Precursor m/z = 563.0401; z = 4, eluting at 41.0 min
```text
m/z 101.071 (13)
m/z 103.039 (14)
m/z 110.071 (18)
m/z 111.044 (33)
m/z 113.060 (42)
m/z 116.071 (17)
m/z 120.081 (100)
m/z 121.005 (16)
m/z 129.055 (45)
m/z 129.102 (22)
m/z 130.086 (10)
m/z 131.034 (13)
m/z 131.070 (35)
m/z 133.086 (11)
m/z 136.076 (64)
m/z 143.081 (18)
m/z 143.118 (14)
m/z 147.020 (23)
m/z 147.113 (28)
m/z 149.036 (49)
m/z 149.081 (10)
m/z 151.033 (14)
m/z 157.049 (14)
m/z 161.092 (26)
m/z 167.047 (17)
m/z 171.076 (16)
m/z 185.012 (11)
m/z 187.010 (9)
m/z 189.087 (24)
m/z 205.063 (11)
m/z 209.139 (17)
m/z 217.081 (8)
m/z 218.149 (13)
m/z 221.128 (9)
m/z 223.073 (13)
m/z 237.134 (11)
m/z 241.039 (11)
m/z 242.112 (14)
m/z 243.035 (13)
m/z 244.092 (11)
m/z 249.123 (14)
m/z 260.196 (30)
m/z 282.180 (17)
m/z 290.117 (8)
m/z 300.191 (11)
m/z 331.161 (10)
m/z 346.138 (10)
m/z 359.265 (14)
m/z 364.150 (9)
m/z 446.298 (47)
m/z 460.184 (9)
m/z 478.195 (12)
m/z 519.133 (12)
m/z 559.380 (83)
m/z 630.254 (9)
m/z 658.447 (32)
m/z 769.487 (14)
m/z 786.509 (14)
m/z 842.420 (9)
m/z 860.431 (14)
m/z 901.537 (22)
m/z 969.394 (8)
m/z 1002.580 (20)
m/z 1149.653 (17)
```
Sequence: STAAM(+15.99)STYTGIFTDQVLSVLK (confidence 99%)
Molecular formula: C99H161N23O34S | Calculated mass: 2248.1297 Da | Share of listed intensity explained: 59% | Taxon: Homo sapiens | Measured neutral mass: 2248.131 Da
Peak assignments: 101.071: immonium Q | 120.081: immonium F | 129.102: y1-H2O+ | 130.086: y1-NH3+ | 136.076: immonium Y | 143.081: int AA | 147.113: y1+ | 161.092: a2+ | 171.076: b2-H2O+ | 189.087: b2+ | 217.081: int TD | 221.128: int FT-CO | 242.112: b3-H2O+ | 244.092: int DQ | 249.123: int FT | 260.196: y2+ | 282.180: int VLS-H2O | 290.117: int AAM(+15.99) | 300.191: int VLS | 331.161: b4+ | 346.138: int FTD-H2O | 359.265: y3+ | 364.150: int FTD | 446.298: y4+ | 460.184: b5-H2O+ | 478.195: b5+ | 559.380: y5+ | 658.447: y6+ | 769.487: y7-NH3+ | 786.509: y7+ | 901.537: y8+ | 969.394: b10-H2O+ | 1002.580: y9+ | 1149.653: y10+

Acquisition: Taxon: Homo sapiens. Sample conditions: material: high density lipoprotein (HDL) particles; clinical group: healthy control; fraction: SCX salt step 200 mM; method: 2D SCX/RP LC-MS/MS, Q Exactive. Digestion protease: trypsin. How were the ions fragmented? By HCD.